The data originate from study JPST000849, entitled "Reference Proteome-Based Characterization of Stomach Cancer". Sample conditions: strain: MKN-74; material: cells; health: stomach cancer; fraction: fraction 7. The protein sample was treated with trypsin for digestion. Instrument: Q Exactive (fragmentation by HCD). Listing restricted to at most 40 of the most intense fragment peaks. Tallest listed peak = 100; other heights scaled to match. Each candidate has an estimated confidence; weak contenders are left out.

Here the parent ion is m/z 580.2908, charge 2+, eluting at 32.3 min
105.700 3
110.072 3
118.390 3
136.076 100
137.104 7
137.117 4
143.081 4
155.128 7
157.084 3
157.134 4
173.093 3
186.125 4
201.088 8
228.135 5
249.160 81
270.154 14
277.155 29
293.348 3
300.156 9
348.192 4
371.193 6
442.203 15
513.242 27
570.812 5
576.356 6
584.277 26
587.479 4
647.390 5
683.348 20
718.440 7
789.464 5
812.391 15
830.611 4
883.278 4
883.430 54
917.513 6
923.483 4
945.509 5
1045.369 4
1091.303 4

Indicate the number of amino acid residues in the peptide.
It contains 11 residues.

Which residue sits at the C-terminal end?
Lysine, i.e. K.

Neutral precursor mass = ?
Result 1158.567 Da; calc: (m/z − 1.00728) × 2.

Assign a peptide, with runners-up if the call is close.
{"YLAEVAAGDDK[+8.0142]": "99%"}

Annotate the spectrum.
  136.076 Y immonium
  249.160 a2
  883.430 y9
  277.155 b2
  513.242 y5
  584.277 y6
  683.348 y7
  442.203 y4
  812.391 y8
  270.154 y2
  300.156 AEV internal
  201.088 AE internal
  155.128 y1
  371.193 AEVA internal
  137.117 y1-H2O
  348.192 b3
  143.081 AA internal
  173.093 AE-CO internal

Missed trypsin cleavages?
No missed sites.